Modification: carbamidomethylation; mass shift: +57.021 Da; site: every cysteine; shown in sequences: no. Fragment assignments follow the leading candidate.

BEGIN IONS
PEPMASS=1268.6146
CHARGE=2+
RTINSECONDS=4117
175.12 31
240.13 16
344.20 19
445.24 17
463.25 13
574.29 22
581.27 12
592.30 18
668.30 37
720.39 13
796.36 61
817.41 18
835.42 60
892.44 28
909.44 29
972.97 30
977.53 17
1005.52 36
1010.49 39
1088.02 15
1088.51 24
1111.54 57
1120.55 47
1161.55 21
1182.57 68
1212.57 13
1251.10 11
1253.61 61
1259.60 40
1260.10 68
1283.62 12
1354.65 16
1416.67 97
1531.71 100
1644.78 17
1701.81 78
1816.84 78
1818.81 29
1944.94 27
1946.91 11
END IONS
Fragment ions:
  175.12 y1 +R
  581.27 y4 +NYE
  668.30 y5 +S
  796.36 y6 +Q
  909.44 y7 +I
  1010.49 y8 +T
  1111.54 y9 +T
  1182.57 y10 +A
  1253.61 y11 +A
  1416.67 y12 +Y
  1531.71 y13 +D
  1644.78 y14 +I
  1701.81 y15 +G
  1816.84 y16 +D
  1944.94 y17 +K
  972.97 y17^2
  1088.02 y19^2 +TE
  1161.55 y20^2 +F
  463.25 b4
  592.30 b5 +E
  720.39 b6 +K
  835.42 b7 +D
  892.44 b8 +G
  1005.52 b9 +I
  1120.55 b10 +D
  1283.62 b11 +Y
  1354.65 b12 +A
  344.20 b3-H2O
  445.24 b4-H2O
  574.29 b5-H2O
  817.41 b7-H2O
  977.53 a9
  1259.60 precursor-H2O^2
  1260.10 precursor-NH3^2
  1088.51 y19^2 13C
Likeliest peptide: LTFTEKDGIDYAATTIQSNYER
Confidence: 99%
Modified residues: none; Elemental formula: C111H170N28O40; Mass error: +0.7 ppm; Explained intensity: 94%; Protein: Manganese stabilising protein (PsbO, D8LG03); Residues: 170-191

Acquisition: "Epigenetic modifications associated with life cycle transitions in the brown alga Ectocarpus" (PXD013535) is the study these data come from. Organism(s): Ectocarpus siliculosus. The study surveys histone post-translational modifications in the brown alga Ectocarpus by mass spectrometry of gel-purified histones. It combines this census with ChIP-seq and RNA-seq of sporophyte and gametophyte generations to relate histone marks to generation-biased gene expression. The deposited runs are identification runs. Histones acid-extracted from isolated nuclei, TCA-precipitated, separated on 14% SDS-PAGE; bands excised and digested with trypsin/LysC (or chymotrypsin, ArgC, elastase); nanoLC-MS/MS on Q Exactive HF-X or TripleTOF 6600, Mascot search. Digestion of the proteins employed trypsin. These are HCD spectra acquired on Q Exactive HF-X.